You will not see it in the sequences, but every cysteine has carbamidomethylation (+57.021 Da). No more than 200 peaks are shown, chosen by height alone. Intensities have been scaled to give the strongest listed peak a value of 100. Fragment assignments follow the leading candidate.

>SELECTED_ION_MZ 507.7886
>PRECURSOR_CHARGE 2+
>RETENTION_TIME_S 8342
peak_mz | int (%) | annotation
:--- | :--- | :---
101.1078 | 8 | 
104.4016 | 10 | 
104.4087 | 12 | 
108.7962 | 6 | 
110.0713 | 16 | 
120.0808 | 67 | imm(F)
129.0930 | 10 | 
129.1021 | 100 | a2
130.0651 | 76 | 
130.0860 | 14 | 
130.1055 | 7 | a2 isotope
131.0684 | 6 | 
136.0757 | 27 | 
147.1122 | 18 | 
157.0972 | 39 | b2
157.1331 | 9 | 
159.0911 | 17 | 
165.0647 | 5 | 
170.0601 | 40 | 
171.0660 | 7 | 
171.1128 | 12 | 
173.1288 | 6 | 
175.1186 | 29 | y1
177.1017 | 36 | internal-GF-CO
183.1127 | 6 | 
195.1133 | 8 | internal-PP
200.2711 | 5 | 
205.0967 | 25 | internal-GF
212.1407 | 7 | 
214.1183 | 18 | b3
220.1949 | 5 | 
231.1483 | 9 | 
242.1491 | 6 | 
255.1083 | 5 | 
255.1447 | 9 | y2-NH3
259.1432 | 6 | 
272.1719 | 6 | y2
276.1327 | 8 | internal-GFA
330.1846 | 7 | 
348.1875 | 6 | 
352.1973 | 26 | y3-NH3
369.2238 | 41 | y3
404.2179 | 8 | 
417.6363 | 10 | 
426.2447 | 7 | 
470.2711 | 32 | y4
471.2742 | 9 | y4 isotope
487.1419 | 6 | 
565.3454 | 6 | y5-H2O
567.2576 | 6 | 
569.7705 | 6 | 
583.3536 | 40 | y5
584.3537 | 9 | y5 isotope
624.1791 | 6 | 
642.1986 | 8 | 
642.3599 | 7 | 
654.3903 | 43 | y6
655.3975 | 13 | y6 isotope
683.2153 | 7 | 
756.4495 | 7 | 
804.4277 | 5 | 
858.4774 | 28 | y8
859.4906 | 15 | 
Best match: GVGFALTPPR
Conf.: confident, 99%
Chemical formula: C47H75N13O12 | Precursor error: -3.1 ppm | Protein match: FAH family protein (L490_1295, A0ABR4R901) | Location: 271-280 | Taxon: Bordetella bronchiseptica | Observed mass: 1013.563 Da | Order not shown by the fragments: G1-V2

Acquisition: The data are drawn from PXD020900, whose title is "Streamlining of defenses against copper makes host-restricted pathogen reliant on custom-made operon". Organism(s): Bordetella bronchiseptica. Cleavage enzyme: trypsin. The instrument in this experiment was Q Exactive.